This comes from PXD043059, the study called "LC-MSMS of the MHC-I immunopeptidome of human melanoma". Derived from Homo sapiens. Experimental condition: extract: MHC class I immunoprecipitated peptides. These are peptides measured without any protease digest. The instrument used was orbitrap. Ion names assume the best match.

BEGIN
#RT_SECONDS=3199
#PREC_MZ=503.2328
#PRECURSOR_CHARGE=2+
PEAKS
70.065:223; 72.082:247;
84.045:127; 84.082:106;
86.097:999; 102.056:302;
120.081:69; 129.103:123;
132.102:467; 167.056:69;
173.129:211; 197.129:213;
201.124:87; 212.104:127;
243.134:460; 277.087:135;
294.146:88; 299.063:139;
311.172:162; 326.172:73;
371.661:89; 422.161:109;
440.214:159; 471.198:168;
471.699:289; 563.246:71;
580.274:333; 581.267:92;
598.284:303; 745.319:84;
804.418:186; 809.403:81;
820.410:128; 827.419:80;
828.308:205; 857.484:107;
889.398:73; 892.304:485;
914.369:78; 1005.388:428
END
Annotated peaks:
- imm(P), 70.065
- imm(V), 72.082
- imm(E-H2O), 84.045
- imm(L/I), 86.097
- imm(E), 102.056
- y1, 132.102
- PV internal, 197.129
- b2, 212.104
- y2-H2O, 243.134
- M[+15.9949]E internal, 277.087
- b3-NH3, 294.146
- b3, 311.172
- PVE internal, 326.172
- b4, 440.214
- b6-H2O, 580.274
- b6, 598.284
- b7, 745.319
- y8-CH4SO, 827.419
Peptide call: NPVESAM[+15.9949]EL (prob. 0.99)
Mods: oxidation on M7
Theoretical neutral mass: 1004.4485 Da
Mass error: +2.6 ppm
Explained intensity: 57%
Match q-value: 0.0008
Species: Homo sapiens
Order not fixed by the main ion series: N1-P2, S5-A6